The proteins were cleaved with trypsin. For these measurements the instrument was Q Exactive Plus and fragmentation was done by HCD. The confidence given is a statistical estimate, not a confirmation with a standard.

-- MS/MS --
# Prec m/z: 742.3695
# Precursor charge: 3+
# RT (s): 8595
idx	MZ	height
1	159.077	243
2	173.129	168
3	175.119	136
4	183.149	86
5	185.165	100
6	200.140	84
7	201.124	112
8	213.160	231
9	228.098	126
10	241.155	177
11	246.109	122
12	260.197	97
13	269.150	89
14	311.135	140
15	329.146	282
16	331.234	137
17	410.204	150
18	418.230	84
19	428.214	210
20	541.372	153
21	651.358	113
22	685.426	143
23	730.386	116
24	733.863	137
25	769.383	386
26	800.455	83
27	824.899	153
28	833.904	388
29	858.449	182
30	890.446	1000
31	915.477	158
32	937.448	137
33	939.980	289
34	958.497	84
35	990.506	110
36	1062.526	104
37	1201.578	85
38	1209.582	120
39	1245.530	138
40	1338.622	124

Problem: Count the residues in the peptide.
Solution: It has 21 residues.

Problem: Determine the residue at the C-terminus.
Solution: The residue is lysine (K).

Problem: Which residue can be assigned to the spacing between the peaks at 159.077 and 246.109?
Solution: That is a gap of 87.032, so it matches serine (S) (residue mass 87.032).

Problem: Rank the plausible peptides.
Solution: TGSTVLEAKEFM[+15.9949]DDGSPIALK
Probability: 99%

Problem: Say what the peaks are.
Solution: 159.077: b2, 173.129: internal-TV-CO, 185.165: internal-VL-CO, 200.140: internal-AK, 201.124: internal-TV, 213.160: internal-VL, 228.098: b3-H2O, 246.109: b3, 260.197: y2, 329.146: b4-H2O, 331.234: y3, 428.214: b5-H2O, 541.372: y5, 685.426: y7, 733.863: y13^2+, 769.383: y14^2+, 800.455: y8, 824.899: y15-H2O^2+, 833.904: y15^2+, 858.449: y16-CH4SO^2+, 890.446: y16^2+, 915.477: y9, 939.980: y17^2+, 990.506: y18^2+, 1209.582: y11, 1338.622: y12

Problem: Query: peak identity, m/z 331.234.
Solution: That's y3 at m/z 331.234, in other words the last 3 residues (ALK), charge 1+.

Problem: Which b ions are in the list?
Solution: b2 and b3.